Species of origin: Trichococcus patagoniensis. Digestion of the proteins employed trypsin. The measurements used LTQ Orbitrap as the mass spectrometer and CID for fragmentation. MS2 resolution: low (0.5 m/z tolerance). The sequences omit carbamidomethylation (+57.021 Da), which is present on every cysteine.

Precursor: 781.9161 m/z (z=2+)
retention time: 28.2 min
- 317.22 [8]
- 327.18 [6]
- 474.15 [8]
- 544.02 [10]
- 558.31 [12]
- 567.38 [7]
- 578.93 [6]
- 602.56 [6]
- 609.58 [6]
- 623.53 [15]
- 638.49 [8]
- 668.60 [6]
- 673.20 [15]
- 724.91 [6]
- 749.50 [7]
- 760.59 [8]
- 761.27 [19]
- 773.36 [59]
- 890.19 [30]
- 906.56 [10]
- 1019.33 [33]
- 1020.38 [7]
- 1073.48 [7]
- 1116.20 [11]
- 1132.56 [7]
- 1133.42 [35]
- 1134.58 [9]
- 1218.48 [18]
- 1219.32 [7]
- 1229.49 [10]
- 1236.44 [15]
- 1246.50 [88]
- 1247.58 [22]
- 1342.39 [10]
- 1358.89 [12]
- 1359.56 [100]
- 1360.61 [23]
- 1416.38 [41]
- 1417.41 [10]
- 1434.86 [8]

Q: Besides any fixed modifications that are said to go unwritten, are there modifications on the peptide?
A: The answer is no.

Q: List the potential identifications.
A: NLVYRDEENILGK
Match confidence: 99%

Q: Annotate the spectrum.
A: 317.22 y3; 327.18 b3; 544.02 y5; 558.31 b9-H2O^2+; 609.58 y10-H2O^2+; 673.20 y6; 724.91 y12^2+; 761.27 b6; 890.19 b7; 1019.33 b8; 1020.38 b8 13C; 1073.48 y9; 1133.42 b9; 1134.58 b9 13C; 1218.48 y10-H2O or a10; 1229.49 b10-NH3; 1236.44 y10; 1246.50 b10; 1247.58 b10 13C; 1359.56 b11; 1360.61 b11 13C; 1416.38 b12; 1417.41 b12 13C

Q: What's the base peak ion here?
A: The signal at m/z 1359.56 corresponds to b11, namely the first 11 residues (NLVYRDEENIL), charge 1+.

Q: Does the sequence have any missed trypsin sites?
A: Yes; the enzyme missed 1, after R5.